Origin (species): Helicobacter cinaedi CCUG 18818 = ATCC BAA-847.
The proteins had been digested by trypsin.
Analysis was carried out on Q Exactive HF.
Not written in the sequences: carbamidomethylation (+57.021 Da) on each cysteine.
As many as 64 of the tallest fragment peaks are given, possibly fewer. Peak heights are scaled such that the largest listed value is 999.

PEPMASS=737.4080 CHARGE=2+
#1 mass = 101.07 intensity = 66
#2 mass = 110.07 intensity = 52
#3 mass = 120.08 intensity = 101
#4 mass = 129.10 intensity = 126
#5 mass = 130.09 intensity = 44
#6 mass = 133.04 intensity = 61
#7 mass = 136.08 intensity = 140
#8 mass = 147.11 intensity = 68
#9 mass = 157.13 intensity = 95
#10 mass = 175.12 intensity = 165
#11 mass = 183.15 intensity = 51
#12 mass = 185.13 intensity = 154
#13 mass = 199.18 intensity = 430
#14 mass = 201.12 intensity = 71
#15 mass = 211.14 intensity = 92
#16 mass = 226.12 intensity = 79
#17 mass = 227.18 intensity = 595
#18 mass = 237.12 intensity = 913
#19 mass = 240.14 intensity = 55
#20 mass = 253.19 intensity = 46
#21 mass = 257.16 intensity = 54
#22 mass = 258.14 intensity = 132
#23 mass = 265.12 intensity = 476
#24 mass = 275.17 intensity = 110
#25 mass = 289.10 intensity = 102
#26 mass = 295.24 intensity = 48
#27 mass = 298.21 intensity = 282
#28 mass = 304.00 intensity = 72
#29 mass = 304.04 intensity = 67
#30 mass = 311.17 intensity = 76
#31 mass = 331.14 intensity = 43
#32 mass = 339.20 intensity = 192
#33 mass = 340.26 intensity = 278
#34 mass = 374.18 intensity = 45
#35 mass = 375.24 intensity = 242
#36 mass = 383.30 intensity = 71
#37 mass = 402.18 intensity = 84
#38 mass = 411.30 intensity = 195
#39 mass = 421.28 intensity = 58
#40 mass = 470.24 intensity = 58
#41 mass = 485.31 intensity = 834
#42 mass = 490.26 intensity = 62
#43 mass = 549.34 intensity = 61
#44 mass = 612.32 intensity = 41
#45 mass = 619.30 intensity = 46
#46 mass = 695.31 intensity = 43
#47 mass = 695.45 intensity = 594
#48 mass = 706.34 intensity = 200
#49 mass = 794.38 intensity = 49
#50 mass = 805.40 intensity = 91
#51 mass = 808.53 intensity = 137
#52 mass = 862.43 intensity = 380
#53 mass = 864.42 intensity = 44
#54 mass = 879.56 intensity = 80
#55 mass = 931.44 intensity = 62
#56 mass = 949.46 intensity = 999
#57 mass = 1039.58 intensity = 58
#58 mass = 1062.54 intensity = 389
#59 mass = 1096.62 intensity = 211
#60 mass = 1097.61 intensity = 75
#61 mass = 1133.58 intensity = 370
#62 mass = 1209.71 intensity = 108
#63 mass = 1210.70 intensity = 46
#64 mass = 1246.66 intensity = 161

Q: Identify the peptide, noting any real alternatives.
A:
1. TYLGCALPLPLQK, probability 0.99

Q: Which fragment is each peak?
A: 101.07: immonium Q, 129.10: y1-H2O, 130.09: y1-NH3, 133.04: immonium C(cam), 136.08: immonium Y, 147.11: y1, 237.12: a2, 257.16: y2-H2O, 258.14: y2-NH3, 265.12: b2, 275.17: y2, 289.10: internal GCA, 331.14: internal LGC, 339.20: internal PLQ, 402.18: internal LGCA, 421.28: internal LPLP, 485.31: y4, 549.34: internal PLPLQ, 695.45: y6, 808.53: y7, 879.56: y8, 1096.62: y10, 1209.71: y11
Looks chimeric with: LLLAISGVSEDSLR (2+, m/z 736.92): 175.12: y1, 227.18: b2, 340.26: b3, 375.24: y3, 411.30: b4, 490.26: y4, 619.30: y5, 706.34: y6, 805.40: y7, 862.43: y8, 949.46: y9, 1062.54: y10, 1133.58: y11, 1246.66: y12